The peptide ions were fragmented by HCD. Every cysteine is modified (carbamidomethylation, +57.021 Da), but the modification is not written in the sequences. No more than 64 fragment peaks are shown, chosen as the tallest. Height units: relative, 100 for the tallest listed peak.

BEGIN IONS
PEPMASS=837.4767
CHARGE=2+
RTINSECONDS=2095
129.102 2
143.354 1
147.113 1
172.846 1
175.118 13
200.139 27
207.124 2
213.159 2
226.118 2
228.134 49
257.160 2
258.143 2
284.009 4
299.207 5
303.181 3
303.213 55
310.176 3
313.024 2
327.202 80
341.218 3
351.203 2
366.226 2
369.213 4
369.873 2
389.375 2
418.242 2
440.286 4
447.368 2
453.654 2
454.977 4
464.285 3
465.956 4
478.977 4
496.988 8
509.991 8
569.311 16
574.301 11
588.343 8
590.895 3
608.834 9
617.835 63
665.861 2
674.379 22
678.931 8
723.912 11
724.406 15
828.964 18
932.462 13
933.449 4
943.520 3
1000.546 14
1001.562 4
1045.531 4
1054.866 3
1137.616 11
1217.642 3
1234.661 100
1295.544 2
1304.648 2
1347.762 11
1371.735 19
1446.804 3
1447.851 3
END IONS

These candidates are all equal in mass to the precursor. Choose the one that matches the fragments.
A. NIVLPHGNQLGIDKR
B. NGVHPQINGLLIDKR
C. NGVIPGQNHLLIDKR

Candidate A, NIVLPHGNQLGIDKR.

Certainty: 99%
Peak assignments: 175.118 is y1; 303.213 is y2; 418.242 is y3; 588.343 is y5; 943.520 is y8; 1000.546 is y9; 1137.616 is y10; 569.311 is y10^2; 1234.661 is y11; 617.835 is y11^2; 1347.762 is y12; 674.379 is y12^2; 1446.804 is y13; 723.912 is y13^2; 228.134 is b2; 327.202 is b3; 440.286 is b4; 1371.735 is b13; 1217.642 is y11-NH3; 608.834 is y11-H2O^2; 665.861 is y12-NH3^2; 310.176 is b3-NH3; 200.139 is a2; 299.207 is a3; 828.964 is prec-NH3^2; 213.159 is int(IV)